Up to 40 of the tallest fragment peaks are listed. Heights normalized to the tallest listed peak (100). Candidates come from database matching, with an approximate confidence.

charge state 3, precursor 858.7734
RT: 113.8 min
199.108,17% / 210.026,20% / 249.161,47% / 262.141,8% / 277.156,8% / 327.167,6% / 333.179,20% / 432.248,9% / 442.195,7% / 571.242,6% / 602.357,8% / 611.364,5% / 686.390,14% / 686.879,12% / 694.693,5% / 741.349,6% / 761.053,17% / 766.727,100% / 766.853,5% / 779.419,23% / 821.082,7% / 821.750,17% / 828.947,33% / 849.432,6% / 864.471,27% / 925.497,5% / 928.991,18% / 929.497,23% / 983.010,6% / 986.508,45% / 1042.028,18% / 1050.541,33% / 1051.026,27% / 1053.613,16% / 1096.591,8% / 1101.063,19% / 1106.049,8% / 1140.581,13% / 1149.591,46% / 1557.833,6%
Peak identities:
| m/z | ion |
|---|---|
| 262.141 | y2 |
| 333.179 | y3 |
| 432.248 | y4 |
| 602.357 | y6 |
| 686.390 | y13++ |
| 1557.833 | y15 |
| 779.419 | y15++ |
| 828.947 | y16++ |
| 864.471 | y17++ |
| 928.991 | y18++ |
| 986.508 | y19++ |
| 1050.541 | y20++ |
| 1101.063 | y21++ |
| 1149.591 | y22++ |
| 766.727 | y22+++ |
| 821.082 | y23+++ |
| 277.156 | b2 |
| 1042.028 | y20-NH3++ |
| 1140.581 | y22-H2O++ |
| 249.161 | a2 |
| 199.108 | int PT |
| 327.167 | int PTQ |
| 442.195 | int PTQD |
| 571.242 | int PTQDE |
| 929.497 | y18++ iso1 |
Suggested sequence: LYPTQDEAVADLTNGRLDAVVADK
ID confidence: almost certain
Other possibilities: -
Modified residues: none
Calculated monoisotopic mass: 2573.2973 Da
Bonds covered: 14 of 23

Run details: Digestion enzyme: trypsin. MS used: Q Exactive.